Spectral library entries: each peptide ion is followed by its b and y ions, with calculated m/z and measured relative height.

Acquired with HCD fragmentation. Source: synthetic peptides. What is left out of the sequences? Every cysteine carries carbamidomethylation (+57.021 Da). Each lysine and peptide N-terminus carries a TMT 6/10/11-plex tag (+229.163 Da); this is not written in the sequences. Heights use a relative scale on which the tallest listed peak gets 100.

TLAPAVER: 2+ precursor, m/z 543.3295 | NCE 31
175.12	100	y1
304.16	2	y2
331.22	29	b1
444.30	25	b2
474.27	2	y4
515.34	75	b3
571.32	32	y5
612.39	2	b4
642.36	27	y6
683.43	69	b5
755.44	34	y7
782.50	50	b6
911.54	61	b7

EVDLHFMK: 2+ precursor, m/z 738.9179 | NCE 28
359.21	34	b1
376.28	38	y1
396.23	2	y4^2
412.23	4	b5^2
452.77	1	y5^2
458.28	18	b2
507.32	35	y2
559.82	6	y7^2
573.31	100	b3
654.38	45	y3
686.39	36	b4
791.44	33	y4
823.45	30	b5
904.53	46	y5
970.52	14	b6
1019.55	11	y6
1101.56	9	b7
1118.62	10	y7

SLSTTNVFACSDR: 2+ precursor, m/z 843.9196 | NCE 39
175.12	100	y1
290.15	8	y2
317.20	66	b1
430.29	33	b2
517.32	24	b3
537.21	9	y4
608.25	15	y5
618.37	14	b4
719.41	19	b5
755.31	19	y6
833.46	64	b6
854.38	11	y7
932.53	26	b7
968.43	7	y8
1069.47	9	y9
1079.59	7	b8
1150.63	6	b9
1170.52	11	y10
1257.55	15	y11
1370.64	8	y12
1512.72	7	b12

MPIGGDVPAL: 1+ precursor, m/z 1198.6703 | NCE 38
203.14	2	y2
300.19	17	y3
361.21	100	b1
399.26	2	y4
458.26	18	b2
571.35	14	b3
628.37	7	b4
685.39	5	b5
800.42	96	b6
899.49	8	b7
996.54	1	b8
1067.58	1	b9

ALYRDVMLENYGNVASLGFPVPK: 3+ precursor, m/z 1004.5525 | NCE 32
237.17	3	y2^2
301.21	2	b1
335.23	3	y4^2
376.28	7	y1
408.76	2	y5^2
414.29	2	b2
424.75	3	b5^2
473.33	100	y2
539.80	2	b7^2
572.40	4	y3
577.35	1	b3
596.34	1	b8^2
660.86	4	b9^2
669.45	56	y4
717.88	7	b10^2
799.42	5	b11^2
816.52	7	y5
827.93	6	b12^2
848.48	3	b5
873.54	21	y6
884.95	37	b13^2
934.48	28	b14^2
947.55	2	b6
970.00	26	b15^2
986.62	5	y7
1013.52	19	b16^2
1070.06	6	b17^2
1073.66	7	y8
1078.59	1	b7
1098.57	20	b18^2
1144.69	7	y9
1172.10	10	b19^2
1191.68	1	b8
1270.16	2	b21^2
1320.72	2	b9

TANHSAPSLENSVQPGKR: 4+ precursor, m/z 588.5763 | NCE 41
175.12	7	y1
327.18	43	b4^2
331.22	5	b1
343.73	8	y4^2
370.70	28	b5^2
402.26	13	b2
406.22	5	b6^2
407.76	2	y5^2
457.29	4	y6^2
500.81	5	y7^2
514.29	2	y12^3
516.30	100	b3
557.83	19	y8^2
622.35	15	y9^2
653.36	7	b4
678.89	15	y10^2
686.45	15	y4
722.41	27	y11^2
740.39	8	b5
770.94	52	y12^2
806.45	11	y13^2
811.43	4	b6
814.51	4	y5
849.97	3	y14^2
913.58	3	y6
1000.61	5	y7
1114.65	5	y8
1243.70	2	y9
1443.81	2	y11